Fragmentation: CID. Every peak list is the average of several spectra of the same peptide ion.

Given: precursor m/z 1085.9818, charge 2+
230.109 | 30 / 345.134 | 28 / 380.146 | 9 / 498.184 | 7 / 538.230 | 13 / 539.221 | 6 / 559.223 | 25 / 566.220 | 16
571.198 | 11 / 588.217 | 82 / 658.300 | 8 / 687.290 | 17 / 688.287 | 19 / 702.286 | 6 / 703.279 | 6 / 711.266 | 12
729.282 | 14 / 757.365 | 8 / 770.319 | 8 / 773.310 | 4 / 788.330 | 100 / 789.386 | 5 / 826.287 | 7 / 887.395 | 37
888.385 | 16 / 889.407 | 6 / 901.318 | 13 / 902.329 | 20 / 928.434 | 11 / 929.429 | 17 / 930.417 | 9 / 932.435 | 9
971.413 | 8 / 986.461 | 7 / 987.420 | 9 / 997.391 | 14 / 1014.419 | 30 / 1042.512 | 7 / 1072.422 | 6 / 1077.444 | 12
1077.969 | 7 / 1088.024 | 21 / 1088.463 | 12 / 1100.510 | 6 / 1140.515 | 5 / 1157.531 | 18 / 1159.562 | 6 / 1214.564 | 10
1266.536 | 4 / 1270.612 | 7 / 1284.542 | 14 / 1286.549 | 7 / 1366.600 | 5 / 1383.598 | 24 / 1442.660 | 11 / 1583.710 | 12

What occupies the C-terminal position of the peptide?
Asparagine, i.e. N.

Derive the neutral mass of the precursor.
Using (m/z − 1.00728) × 2, the mass is 2169.949 Da.

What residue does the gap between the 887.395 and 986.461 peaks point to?
Gap of 99.066 observed, consistent with residue mass 99.068 for valine (V).

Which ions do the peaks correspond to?
- 788.330: y7
- 588.217: y5
- 887.395: y8
- 230.109: y2
- 1014.419: b8
- 345.134: y3
- 1383.598: b12
- 1157.531: y11
- 687.290: y6
- 566.220: b4
- 888.385: y8+i
- 1284.542: b11
- 997.391: b8-NH3
- 729.282: b5
- 538.230: a4
- 901.318: b7
- 1583.710: b14
- 711.266: b5-H2O
- 1077.444: precursor-NH3(2+)
- 1442.660: y14
- 571.198: y5-NH3
- 380.146: b3
- 770.319: y7-H2O
- 826.287: b6-H2O
- 1270.612: y12
- 986.461: y9
- 1100.510: y10
- 1140.515: y11-NH3
- 1366.600: b12-NH3
- 1266.536: b11-H2O

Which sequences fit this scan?
ESYWYN(+0.98)GIGNVVTVDQDPN (99%)

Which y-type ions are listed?
y2, y3, y5, y6, y7, y8, y9, y10, y11, y12 and y14.